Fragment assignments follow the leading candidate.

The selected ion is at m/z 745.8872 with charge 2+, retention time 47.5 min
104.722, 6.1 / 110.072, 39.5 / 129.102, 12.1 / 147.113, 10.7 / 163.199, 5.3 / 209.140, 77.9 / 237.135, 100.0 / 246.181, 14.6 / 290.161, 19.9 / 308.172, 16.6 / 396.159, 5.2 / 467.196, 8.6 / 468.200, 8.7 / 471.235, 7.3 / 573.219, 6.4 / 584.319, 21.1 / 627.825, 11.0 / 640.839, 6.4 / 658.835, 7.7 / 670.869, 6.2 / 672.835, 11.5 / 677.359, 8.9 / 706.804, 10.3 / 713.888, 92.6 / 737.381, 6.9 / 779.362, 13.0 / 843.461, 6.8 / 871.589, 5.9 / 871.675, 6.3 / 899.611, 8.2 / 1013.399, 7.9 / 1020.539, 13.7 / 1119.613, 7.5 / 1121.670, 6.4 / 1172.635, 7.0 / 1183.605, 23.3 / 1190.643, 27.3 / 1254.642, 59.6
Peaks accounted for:
* 147.113 = y1 +K
* 246.181 = y2 +V
* 779.362 = y6
* 1020.539 = y8 +LK
* 1183.605 = y9 +Y
* 1254.642 = y10 +A
* 627.825 = y10^2
* 677.359 = y11^2 +V
* 237.135 = b2 +HV
* 308.172 = b3 +A
* 471.235 = b4 +Y
* 584.319 = b5 +L
* 672.835 = b11^2
* 129.102 = y1-H2O
* 843.461 = y7-CH4SO
* 1119.613 = y9-CH4SO
* 1190.643 = y10-CH4SO
* 290.161 = b3-H2O
* 209.140 = a2
* 713.888 = parent-CH4SO^2
* 737.381 = parent-NH3^2
* 110.072 = immonium H
Shortlist:
  HVAYLKQEM[+15.9949]EVK | 0.99
PTMs: oxidation on M9
Chemical formula: C66H107N17O20S
Theoretical neutral mass: 1489.7599 Da
Precursor error: -0.0 ppm
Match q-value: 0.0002

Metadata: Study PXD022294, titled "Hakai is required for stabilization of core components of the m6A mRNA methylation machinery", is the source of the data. Taxon: Drosophila melanogaster. The digestion used trypsin. Which instrument and fragmentation? Q Exactive Plus and HCD.